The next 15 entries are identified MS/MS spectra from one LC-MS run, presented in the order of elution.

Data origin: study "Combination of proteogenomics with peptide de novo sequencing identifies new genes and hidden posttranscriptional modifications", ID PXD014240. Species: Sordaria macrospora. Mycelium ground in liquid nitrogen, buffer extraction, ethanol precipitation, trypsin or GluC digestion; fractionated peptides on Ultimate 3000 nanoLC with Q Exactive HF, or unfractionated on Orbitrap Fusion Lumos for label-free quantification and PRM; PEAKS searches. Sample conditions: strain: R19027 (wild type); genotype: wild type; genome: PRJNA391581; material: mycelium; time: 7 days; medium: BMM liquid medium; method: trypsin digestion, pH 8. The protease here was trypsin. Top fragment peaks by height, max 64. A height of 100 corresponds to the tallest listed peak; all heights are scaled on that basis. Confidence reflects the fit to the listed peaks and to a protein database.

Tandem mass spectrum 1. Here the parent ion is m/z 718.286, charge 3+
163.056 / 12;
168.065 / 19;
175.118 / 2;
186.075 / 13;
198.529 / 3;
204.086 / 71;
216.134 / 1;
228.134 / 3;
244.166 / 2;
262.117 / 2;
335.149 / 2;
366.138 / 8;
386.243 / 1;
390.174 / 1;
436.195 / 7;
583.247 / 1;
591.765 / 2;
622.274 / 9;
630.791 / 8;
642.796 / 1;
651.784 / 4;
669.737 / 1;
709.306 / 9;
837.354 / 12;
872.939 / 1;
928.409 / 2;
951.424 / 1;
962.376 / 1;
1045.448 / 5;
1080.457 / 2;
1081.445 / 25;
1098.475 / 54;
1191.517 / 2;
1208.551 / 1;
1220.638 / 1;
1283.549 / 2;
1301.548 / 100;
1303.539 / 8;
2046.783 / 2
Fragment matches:
175.12: y1 +R
335.15: y2 +C(+57.02)
436.20: y3 +T
622.27: y4 +W
709.31: y5 +S
837.35: y6 +Q
262.12: b2 +FN
390.17: b3 +Q
168.07: oxonium HexNAc-2H2O
186.08: oxonium HexNAc-H2O
204.09: oxonium HexNAc
366.14: oxonium HexHexNAc
1098.48: Y0
1301.55: Y1
First choice: FN(+1054.37)QSWTC(+57.02)R
Confidence: 90%
Other candidates: -

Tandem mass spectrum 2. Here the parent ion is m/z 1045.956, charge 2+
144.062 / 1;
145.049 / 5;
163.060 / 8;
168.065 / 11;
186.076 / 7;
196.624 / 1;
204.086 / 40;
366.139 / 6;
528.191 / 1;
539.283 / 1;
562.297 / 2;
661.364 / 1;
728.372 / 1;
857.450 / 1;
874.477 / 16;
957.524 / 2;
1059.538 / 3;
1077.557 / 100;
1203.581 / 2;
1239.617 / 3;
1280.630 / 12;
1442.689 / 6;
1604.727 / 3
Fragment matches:
562.30: y4
661.36: y5 +V
728.37: b6
168.07: oxonium HexNAc-2H2O
186.08: oxonium HexNAc-H2O
204.09: oxonium HexNAc
366.14: oxonium HexHexNAc
528.19: oxonium Hex2HexNAc
539.28: Y1^2
874.48: Y0
1077.56: Y1
1280.63: Y2
1442.69: Y3
1604.73: Y4
First choice: VN(+1216.42)VTQWK
Confidence: 90%
Other candidates: -

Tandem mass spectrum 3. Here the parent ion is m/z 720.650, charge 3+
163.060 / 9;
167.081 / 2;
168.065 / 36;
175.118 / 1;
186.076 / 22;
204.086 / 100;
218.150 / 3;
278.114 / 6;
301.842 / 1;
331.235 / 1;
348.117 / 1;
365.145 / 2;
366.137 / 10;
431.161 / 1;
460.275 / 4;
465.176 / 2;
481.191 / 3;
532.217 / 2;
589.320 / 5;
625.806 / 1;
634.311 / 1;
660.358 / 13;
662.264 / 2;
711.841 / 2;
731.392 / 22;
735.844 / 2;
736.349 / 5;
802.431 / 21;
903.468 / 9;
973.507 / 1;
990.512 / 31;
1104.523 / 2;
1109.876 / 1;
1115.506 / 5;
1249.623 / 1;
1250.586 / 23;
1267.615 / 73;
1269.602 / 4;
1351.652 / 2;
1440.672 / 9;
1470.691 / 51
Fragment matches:
218.15: y2 +AK
331.24: y3 +L
460.28: y4 +E
589.32: y5 +E
660.36: y6 +A
731.39: y7 +A
802.43: y8 +A
990.51: y10 +ST
278.11: b2 +YN
365.15: b3 +S
348.12: b3-17
168.07: oxonium HexNAc-2H2O
186.08: oxonium HexNAc-H2O
204.09: oxonium HexNAc
366.14: oxonium HexHexNAc
634.31: Y0^2
735.84: Y1^2
1267.62: Y0
1470.69: Y1
First choice: YN(+892.32)STAAAEELAK
Confidence: 90%
Other candidates: -

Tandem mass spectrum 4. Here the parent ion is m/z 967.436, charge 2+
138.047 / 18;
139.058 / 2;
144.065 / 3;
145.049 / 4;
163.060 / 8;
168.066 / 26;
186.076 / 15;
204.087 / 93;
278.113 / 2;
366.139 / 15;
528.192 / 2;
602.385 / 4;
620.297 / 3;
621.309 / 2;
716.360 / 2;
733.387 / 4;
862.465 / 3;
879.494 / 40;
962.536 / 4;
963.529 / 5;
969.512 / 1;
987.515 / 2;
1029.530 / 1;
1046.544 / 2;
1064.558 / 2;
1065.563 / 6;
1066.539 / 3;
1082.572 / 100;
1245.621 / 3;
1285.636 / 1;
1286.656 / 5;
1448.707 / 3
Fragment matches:
602.39: y5
278.11: b2 +NY
620.30: b5 +TQL
733.39: b6 +L
716.36: b6-17
144.07: oxonium HexNAc fragment
168.07: oxonium HexNAc-2H2O
186.08: oxonium HexNAc-H2O
204.09: oxonium HexNAc
366.14: oxonium HexHexNAc
528.19: oxonium Hex2HexNAc
879.49: Y0
1082.57: Y1
1285.64: Y2
First choice: N(+1054.37)YTQLLK
Confidence: 90%
Other candidates: -

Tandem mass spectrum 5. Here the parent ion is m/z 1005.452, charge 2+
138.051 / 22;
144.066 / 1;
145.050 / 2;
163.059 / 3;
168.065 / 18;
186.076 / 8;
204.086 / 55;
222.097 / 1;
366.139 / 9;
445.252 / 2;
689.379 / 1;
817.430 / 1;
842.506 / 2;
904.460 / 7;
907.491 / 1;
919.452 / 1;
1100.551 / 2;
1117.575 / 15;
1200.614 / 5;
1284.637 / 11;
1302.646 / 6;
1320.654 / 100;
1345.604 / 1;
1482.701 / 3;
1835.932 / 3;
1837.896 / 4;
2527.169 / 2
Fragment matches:
445.25: y4
689.38: y6 +MI
817.43: y7 +Q
904.46: y8 +S
144.07: oxonium HexNAc fragment
168.07: oxonium HexNAc-2H2O
186.08: oxonium HexNAc-H2O
204.09: oxonium HexNAc
366.14: oxonium HexHexNAc
1117.58: Y0
1320.65: Y1
First choice: N(+892.32)VSQMIAQAR
Confidence: 90%
Other candidates: -

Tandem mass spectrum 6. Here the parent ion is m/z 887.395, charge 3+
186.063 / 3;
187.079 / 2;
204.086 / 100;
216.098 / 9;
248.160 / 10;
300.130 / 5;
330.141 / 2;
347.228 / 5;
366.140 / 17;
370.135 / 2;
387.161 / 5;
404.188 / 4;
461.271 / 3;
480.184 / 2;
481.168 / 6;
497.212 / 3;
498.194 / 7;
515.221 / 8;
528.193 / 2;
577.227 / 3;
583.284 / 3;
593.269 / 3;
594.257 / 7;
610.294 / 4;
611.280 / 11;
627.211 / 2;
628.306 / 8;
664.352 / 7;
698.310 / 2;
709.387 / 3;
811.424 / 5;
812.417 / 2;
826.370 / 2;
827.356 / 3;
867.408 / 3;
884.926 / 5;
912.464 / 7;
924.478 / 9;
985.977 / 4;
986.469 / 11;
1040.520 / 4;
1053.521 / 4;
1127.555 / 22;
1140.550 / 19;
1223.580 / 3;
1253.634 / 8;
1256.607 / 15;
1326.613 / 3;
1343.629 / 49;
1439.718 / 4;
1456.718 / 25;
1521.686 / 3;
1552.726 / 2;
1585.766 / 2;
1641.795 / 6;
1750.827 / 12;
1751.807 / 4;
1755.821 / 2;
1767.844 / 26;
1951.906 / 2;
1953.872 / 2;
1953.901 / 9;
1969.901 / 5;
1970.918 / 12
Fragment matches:
248.16: y2 +TK
347.23: y3 +V
461.27: y4 +N
709.39: y6 +TF
924.48: y8 +SQ
1053.52: y9 +E
1140.55: y10 +S
1253.63: y11 +L
216.10: b2 +TN
330.14: b3 +N
387.16: b4 +G
515.22: b5 +Q
628.31: b6 +L
370.14: b4-17
497.21: b5-18
498.19: b5-17
610.29: b6-18
611.28: b6-17
698.31: b7-17
826.37: b8-18
827.36: b8-17
204.09: oxonium HexNAc
366.14: oxonium HexHexNAc
528.19: oxonium Hex2HexNAc
1767.84: Y0
1970.92: Y1
300.13: int NGQ
First choice: TNNGQLSESQTFN(+892.32)VTK
Confidence: 90%
Other candidates: -

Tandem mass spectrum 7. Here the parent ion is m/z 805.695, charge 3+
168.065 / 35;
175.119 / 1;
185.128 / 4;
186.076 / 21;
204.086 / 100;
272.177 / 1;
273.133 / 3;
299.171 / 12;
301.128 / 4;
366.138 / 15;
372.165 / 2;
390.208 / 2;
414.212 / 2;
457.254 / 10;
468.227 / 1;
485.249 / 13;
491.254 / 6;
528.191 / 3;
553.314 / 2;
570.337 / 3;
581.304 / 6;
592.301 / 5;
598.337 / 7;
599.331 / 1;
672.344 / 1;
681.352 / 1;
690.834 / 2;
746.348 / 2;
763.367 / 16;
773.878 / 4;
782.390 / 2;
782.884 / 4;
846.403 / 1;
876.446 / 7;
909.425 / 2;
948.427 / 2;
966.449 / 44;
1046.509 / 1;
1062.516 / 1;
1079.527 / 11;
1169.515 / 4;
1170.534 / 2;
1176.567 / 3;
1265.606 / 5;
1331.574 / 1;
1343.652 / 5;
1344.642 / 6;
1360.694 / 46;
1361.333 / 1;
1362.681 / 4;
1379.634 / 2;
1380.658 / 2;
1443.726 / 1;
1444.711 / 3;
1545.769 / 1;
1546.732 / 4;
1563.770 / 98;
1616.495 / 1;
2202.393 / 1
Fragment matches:
175.12: y1 +R
390.21: y3 +TN
491.25: y4 +T
592.30: y5 +T
763.37: y7 +GN
876.45: y8 +I
1062.52: y9 +W
1176.57: y10 +N
185.13: b2 +LA
299.17: b3 +N
485.25: b4 +W
598.34: b5 +I
746.35: y7-17
468.23: b4-17
581.30: b5-17
457.25: a4
570.34: a5
168.07: oxonium HexNAc-2H2O
186.08: oxonium HexNAc-H2O
204.09: oxonium HexNAc
366.14: oxonium HexHexNAc
528.19: oxonium Hex2HexNAc
782.39: Y1^2
1360.69: Y0
1563.77: Y1
273.13: int NW-28
301.13: int NW
372.17: int ANW
414.21: int NWI
First choice: LANWIGN(+1054.37)TTTNR
Confidence: 90%
Other candidates: -

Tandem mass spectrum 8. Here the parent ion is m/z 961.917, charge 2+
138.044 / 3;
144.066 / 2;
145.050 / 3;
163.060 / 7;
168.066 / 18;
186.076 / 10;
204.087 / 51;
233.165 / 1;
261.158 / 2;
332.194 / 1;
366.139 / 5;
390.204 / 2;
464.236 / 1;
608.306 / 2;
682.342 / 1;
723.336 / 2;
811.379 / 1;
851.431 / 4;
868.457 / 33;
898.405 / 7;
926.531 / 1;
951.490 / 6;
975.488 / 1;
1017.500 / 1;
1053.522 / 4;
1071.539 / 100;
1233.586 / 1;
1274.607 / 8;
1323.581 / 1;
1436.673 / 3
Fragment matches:
332.19: y3 +ANK
261.16: b2 +LF
390.20: b3 +E
608.31: b5 +FA
233.17: a2
144.07: oxonium HexNAc fragment
168.07: oxonium HexNAc-2H2O
186.08: oxonium HexNAc-H2O
204.09: oxonium HexNAc
366.14: oxonium HexHexNAc
868.46: Y0
1071.54: Y1
1274.61: Y2
1436.67: Y3
First choice: LFEFAN(+1054.37)K
Confidence: 90%
Other candidates: -

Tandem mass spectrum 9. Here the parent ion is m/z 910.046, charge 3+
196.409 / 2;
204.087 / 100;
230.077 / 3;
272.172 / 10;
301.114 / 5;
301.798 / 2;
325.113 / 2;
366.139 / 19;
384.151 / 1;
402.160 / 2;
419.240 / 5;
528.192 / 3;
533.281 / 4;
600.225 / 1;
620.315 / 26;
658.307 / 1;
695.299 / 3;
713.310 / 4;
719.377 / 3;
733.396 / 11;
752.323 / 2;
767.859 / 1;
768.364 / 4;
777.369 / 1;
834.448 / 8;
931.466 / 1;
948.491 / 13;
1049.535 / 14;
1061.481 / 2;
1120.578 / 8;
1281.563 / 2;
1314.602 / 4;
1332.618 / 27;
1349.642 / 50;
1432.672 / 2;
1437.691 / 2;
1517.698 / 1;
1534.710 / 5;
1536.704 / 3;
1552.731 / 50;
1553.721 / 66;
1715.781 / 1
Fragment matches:
272.17: y2 +PR
419.24: y3 +F
533.28: y4 +N
620.32: y5 +S
733.40: y6 +I
834.45: y7 +T
948.49: y8 +N
1049.54: y9 +T
1120.58: y10 +A
230.08: b2 +DN
301.11: b3 +A
402.16: b4 +T
931.47: y8-17
384.15: b4-18
600.23: b6-17
713.31: b7-17
204.09: oxonium HexNAc
366.14: oxonium HexHexNAc
528.19: oxonium Hex2HexNAc
1349.64: Y0
1552.73: Y1
First choice: DN(+1378.48)ATNTISNFPR
Confidence: 90%
Other candidates: -

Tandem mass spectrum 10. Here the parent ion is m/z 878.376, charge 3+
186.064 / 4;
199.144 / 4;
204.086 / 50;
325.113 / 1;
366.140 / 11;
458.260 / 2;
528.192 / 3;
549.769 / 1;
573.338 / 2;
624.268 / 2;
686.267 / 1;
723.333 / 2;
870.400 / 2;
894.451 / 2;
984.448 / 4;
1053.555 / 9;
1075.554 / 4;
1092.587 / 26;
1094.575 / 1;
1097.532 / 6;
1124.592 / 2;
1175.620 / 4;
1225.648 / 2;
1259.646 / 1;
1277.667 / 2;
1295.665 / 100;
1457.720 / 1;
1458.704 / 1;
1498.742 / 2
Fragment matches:
894.45: y7
199.14: b2 +VV
573.34: b5 +INF
204.09: oxonium HexNAc
366.14: oxonium HexHexNAc
528.19: oxonium Hex2HexNAc
1092.59: Y0
1295.67: Y1
1498.74: Y2
First choice: VVINFVC(+57.02)N(+1540.53)K
Confidence: 90%
Other candidates: -

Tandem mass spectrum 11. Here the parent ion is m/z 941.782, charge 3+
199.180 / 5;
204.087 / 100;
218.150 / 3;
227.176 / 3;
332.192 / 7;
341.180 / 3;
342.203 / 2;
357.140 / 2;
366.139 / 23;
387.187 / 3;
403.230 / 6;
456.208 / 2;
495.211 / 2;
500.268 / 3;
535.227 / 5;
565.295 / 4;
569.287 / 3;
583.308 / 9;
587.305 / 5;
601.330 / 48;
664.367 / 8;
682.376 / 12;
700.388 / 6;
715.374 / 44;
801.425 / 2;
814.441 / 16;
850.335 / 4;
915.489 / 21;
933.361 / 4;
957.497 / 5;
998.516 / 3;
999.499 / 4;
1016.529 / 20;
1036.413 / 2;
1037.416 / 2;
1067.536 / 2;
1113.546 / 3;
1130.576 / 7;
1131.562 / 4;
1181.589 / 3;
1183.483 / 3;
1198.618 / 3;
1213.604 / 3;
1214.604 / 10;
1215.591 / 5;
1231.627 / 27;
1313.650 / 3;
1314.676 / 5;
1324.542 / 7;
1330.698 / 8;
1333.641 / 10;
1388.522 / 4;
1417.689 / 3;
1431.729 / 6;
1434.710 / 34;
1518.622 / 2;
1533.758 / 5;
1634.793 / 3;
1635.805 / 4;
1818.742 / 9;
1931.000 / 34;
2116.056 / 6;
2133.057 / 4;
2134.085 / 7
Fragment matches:
218.15: y2 +AK
332.19: y3 +N
403.23: y4 +A
715.37: y7 +NPT
814.44: y8 +V
1130.58: y11 +NTT
1231.63: y12 +T
1431.73: y14 +TV
227.18: b2 +LL
342.20: b3 +D
500.27: b5 +GT
601.33: b6 +T
700.39: b7 +V
801.43: b8 +T
915.49: b9 +N
1016.53: b10 +T
1330.70: b13 +TVN
1113.55: y11-17
1213.60: y12-18
1214.60: y12-17
583.31: b6-18
682.38: b7-18
998.52: b10-18
999.50: b10-17
1198.62: b12-18
1313.65: b13-17
199.18: a2
204.09: oxonium HexNAc
366.14: oxonium HexHexNAc
1067.54: Y1^2
1931.00: Y0
2134.09: Y1
387.19: int LDGT
First choice: LLDGTTVTN(+892.32)TTVNPTANAK
Confidence: 90%
Other candidates: -

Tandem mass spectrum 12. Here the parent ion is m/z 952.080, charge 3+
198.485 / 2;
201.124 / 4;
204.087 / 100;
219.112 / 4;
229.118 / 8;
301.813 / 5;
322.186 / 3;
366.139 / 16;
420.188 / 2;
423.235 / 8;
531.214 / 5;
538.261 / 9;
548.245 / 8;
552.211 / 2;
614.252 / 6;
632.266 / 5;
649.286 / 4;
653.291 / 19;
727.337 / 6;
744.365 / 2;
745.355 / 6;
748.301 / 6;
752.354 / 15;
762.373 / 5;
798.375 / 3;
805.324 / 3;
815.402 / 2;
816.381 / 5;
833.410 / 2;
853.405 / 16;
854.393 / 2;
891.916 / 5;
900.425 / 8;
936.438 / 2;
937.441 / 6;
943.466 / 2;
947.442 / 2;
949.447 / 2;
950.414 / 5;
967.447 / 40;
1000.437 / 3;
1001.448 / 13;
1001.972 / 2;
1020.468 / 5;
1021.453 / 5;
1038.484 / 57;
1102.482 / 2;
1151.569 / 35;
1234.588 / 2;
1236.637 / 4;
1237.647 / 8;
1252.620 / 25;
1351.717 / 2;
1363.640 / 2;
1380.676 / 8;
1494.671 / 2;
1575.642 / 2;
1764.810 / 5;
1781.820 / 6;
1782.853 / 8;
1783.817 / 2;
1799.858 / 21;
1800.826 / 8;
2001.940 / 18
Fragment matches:
322.19: y2 +FR
423.24: y3 +T
538.26: y4 +D
653.29: y5 +D
752.35: y6 +V
853.41: y7 +T
967.45: y8 +N
1038.48: y9 +A
1151.57: y10 +L
1252.62: y11 +T
1380.68: y12 +Q
219.11: b2 +FA
420.19: b4 +SN
548.25: b5 +Q
649.29: b6 +T
762.37: b7 +L
833.41: b8 +A
947.44: b9 +N
949.45: y8-18
950.41: y8-17
1020.47: y9-18
1021.45: y9-17
1234.59: y11-18
1363.64: y12-17
531.21: b5-17
632.27: b6-17
744.37: b7-18
745.36: b7-17
815.40: b8-18
816.38: b8-17
204.09: oxonium HexNAc
366.14: oxonium HexHexNAc
900.43: Y0^2
1001.97: Y1^2
1799.86: Y0
201.12: int TV
First choice: FASN(+1054.37)QTLANTVDDTFR
Confidence: 90%
Other candidates: -

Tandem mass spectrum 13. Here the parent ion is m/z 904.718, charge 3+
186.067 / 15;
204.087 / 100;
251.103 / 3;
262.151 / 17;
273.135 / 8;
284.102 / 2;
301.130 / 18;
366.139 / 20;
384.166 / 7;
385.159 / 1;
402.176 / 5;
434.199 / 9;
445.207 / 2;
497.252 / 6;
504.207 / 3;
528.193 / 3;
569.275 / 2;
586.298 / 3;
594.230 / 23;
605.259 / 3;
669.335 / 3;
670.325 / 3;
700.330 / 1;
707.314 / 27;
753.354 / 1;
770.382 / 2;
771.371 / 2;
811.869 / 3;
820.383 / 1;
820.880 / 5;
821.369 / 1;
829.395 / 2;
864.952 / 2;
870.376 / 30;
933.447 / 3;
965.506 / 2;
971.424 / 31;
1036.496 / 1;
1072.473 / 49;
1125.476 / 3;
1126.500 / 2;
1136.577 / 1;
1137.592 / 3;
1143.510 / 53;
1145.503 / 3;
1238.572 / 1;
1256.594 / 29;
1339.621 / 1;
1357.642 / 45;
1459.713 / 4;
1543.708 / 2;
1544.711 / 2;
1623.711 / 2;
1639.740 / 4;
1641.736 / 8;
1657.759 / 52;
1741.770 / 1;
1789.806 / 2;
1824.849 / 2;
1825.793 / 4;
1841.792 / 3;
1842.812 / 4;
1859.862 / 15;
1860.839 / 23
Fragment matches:
262.15: y2 +SR
434.20: y4 +GD
594.23: y5 +C(+57.02)
707.31: y6 +I
870.38: y7 +Y
971.42: y8 +T
1072.47: y9 +T
1143.51: y10 +A
1256.59: y11 +L
1357.64: y12 +T
1543.71: y13 +W
301.13: b2 +NW
402.18: b3 +T
586.30: b5 +LA
1238.57: y11-18
1339.62: y12-18
284.10: b2-17
384.17: b3-18
497.25: b4-18
569.28: b5-17
669.34: b6-18
670.33: b6-17
770.38: b7-18
771.37: b7-17
933.45: b8-18
273.14: a2
204.09: oxonium HexNAc
366.14: oxonium HexHexNAc
528.19: oxonium Hex2HexNAc
1657.76: Y0
1860.84: Y1
1544.71: y13 13C
First choice: N(+1054.37)WTLATTYIC(+57.02)GDSR
Confidence: 90%
Other candidates: -

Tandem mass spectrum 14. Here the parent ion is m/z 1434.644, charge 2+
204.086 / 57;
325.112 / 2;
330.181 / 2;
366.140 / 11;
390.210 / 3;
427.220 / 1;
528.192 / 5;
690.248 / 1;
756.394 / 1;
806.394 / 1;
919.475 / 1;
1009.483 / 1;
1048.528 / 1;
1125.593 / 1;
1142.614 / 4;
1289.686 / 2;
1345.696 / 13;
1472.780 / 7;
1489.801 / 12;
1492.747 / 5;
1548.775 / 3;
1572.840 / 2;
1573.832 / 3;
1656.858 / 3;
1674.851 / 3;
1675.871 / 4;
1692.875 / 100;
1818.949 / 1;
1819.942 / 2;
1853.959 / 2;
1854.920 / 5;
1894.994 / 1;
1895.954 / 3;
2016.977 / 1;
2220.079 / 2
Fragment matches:
390.21: y4
1142.61: y11
1289.69: y12 +F
1125.59: y11-17
330.18: b3-18
756.39: b7-18
204.09: oxonium HexNAc
366.14: oxonium HexHexNAc
528.19: oxonium Hex2HexNAc
1489.80: Y0
1692.88: Y1
1895.95: Y2
2220.08: Y4
427.22: int PSLE
First choice: ISFPSLEIVN(+1378.48)GSAR
Confidence: 90%
Other candidates: -

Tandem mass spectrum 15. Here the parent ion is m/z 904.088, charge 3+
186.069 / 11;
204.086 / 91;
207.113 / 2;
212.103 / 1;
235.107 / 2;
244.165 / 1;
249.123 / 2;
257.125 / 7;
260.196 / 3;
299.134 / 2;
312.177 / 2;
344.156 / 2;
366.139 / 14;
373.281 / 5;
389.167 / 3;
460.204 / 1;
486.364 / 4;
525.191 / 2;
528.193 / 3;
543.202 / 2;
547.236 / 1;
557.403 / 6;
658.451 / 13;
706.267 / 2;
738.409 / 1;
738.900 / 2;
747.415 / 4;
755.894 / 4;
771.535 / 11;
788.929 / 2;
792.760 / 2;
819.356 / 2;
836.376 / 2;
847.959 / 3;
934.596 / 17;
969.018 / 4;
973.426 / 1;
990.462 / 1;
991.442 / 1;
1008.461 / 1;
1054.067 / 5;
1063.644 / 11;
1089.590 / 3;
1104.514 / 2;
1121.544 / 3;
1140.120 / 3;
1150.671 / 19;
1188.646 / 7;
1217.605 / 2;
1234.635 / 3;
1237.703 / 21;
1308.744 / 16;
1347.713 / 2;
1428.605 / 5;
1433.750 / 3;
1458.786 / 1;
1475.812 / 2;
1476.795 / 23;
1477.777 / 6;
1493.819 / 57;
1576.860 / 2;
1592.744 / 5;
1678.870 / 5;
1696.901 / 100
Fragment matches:
260.20: y2 +IK
373.28: y3 +L
486.36: y4 +L
557.40: y5 +A
658.45: y6 +T
771.54: y7 +L
934.60: y8 +Y
1063.64: y9 +E
1150.67: y10 +S
1237.70: y11 +S
1308.74: y12 +A
257.13: b3 +ANA
344.16: b4 +S
836.38: b8
1008.46: b10 +TA
1121.54: b11 +L
1234.64: b12 +L
1347.71: b13 +I
543.20: b6-17
706.27: b7-17
819.36: b8-17
991.44: b10-17
1104.51: b11-17
1217.61: b12-17
204.09: oxonium HexNAc
366.14: oxonium HexHexNAc
528.19: oxonium Hex2HexNAc
747.42: Y0^2
1493.82: Y0
1696.90: Y1
First choice: AN(+1216.42)ASSEYLTALLIK
Confidence: 90%
Other candidates: -